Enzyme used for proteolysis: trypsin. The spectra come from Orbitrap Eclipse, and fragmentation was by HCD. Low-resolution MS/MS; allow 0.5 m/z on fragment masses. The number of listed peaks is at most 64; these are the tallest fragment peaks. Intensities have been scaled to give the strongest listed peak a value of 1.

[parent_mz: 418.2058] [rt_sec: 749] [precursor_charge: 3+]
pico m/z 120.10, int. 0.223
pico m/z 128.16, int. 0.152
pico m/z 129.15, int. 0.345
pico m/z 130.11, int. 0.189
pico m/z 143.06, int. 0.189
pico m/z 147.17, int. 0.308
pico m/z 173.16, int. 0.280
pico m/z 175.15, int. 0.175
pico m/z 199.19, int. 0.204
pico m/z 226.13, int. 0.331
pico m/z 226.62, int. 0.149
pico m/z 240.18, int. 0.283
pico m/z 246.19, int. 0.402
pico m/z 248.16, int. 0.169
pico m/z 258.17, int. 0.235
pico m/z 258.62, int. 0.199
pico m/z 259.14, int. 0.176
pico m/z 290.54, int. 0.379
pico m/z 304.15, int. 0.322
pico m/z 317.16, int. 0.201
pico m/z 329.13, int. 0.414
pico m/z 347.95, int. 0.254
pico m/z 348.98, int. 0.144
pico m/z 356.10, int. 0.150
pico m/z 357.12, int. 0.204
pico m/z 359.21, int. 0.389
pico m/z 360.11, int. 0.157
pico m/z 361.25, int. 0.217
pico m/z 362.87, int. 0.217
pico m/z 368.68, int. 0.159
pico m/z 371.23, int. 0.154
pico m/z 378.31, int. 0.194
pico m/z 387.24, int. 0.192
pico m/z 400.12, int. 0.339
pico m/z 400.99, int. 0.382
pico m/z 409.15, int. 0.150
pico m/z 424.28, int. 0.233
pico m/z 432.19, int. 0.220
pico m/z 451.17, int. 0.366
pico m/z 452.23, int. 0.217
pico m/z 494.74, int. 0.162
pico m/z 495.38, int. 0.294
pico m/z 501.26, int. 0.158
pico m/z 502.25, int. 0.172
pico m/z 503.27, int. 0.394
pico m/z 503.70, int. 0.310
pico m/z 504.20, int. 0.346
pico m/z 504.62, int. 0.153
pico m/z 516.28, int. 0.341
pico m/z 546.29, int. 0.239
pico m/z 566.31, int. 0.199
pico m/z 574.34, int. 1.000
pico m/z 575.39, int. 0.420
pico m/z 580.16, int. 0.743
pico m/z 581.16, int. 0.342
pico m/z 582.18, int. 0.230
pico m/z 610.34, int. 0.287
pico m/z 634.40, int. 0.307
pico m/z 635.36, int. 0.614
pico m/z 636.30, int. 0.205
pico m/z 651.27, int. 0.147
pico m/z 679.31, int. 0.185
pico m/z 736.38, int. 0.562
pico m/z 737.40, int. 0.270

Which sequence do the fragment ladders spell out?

Precursor at m/z 418.2058 and 3+, hence neutral mass 1251.596 Da.

y series, C-terminal end first, starting from the mass of water plus a proton (19.018):
y1 147.17: +128.15 = K/Q
y2 246.19: +99.02 = V
y3 361.25: +115.06 = D
y4 432.19: +70.94 = A
y5 503.27: +71.08 = A
y6 574.34: +71.07 = A
Whole peptide (MH+) minus the last y ion: 678.26 = an unresolved gap

b-ion ladder, read starting at the N-terminus, from a single proton (1.007):
b2 304.15: +303.14 = possibly F + R, or M(+15.99) + R
b3 451.17: +147.02 = a mass that would fit F, or M(+15.99)
b4 580.16: +128.99 = E
b5 679.31: +99.15 = V

These steps get as far as <303.14><147.02>EVAAADV(K/Q), leaving the gaps open.

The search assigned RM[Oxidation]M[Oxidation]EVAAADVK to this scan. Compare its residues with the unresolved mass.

- RM[Oxidation]: calculated 303.137, observed 303.14
- M[Oxidation]: calculated 147.035, observed 147.02
Total: 1251.595 Da calculated, 1251.596 Da from the precursor.

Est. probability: 0.99
Peak labels:
129.15,a1+ or y1-H2O+
147.17,y1+
226.13,b3++
246.19,y2+
290.54,b4++
304.15,b2+
361.25,y3+
432.19,y4+
451.17,b3+
495.38,b9-H2O++
503.27,y5+
574.34,y6+
575.39,y6+ 13C
580.16,b4+
581.16,b4+ 13C
679.31,b5+